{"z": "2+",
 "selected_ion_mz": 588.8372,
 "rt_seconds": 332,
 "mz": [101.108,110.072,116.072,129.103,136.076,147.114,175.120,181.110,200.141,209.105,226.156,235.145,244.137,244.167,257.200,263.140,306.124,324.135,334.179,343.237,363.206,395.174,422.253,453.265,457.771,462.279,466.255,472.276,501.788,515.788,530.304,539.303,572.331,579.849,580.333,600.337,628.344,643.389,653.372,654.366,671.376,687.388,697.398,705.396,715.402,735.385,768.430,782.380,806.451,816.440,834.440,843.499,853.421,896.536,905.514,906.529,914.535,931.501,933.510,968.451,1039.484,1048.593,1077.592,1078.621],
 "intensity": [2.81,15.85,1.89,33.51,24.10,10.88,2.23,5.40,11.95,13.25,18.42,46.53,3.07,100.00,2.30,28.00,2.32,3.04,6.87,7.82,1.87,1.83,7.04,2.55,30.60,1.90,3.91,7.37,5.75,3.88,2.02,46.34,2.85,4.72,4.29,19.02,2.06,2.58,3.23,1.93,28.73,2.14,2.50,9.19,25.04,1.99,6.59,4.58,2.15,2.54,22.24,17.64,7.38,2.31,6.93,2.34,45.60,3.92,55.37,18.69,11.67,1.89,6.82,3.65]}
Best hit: VYAKKDEVPK
Estimated probability: 99%
Modifications: none; Formula: C54H89N13O16; Monoisotopic mass: 1175.6550 Da; Precursor error: +4.1 ppm; Cleavages seen: 8 of 9; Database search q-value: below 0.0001; Taxon: Acididesulfobacillus acetoxydans
Peak assignments:
244.167  y2
933.510  b8
235.145  a2
539.303  y9^2+
914.535  y8
129.103  y1-H2O
457.771  y8^2+
263.140  b2
715.402  y6
136.076  Imm-Y
834.440  b7
226.156  y2-H2O
843.499  y7
200.141  internal AK
147.114  y1
705.396  b6
343.237  y3
472.276  y4
422.253  y7^2+
905.514  a8
334.179  b3
1077.592  y9
515.788  b9^2+
101.108  Imm-K
697.398  y6-H2O
257.200  internal KK
687.388  b6-H2O
530.304  y9-H2O^2+
363.206  internal YAK
Probable co-eluting peptide: HADAGYTSAQR [z=2] - y1 175.120, b2 209.105, b3 324.135, y7 782.380, y8 853.421, y9 968.451, y10 1039.484

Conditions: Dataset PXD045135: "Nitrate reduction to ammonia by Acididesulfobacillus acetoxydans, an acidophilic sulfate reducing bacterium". The sample material stems from Acididesulfobacillus acetoxydans. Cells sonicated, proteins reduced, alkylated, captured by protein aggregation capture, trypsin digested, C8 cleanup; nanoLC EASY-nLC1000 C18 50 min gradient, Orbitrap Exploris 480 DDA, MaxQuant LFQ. Conditions of this sample: strain: DSM 29876; material: cells; medium: anoxic basal medium with glycerol and yeast extract; time: mid-exponential phase; treatment: sulfate as electron acceptor (20 mM sulfate). Protease: trypsin. Instrument: Orbitrap Exploris 480, HCD.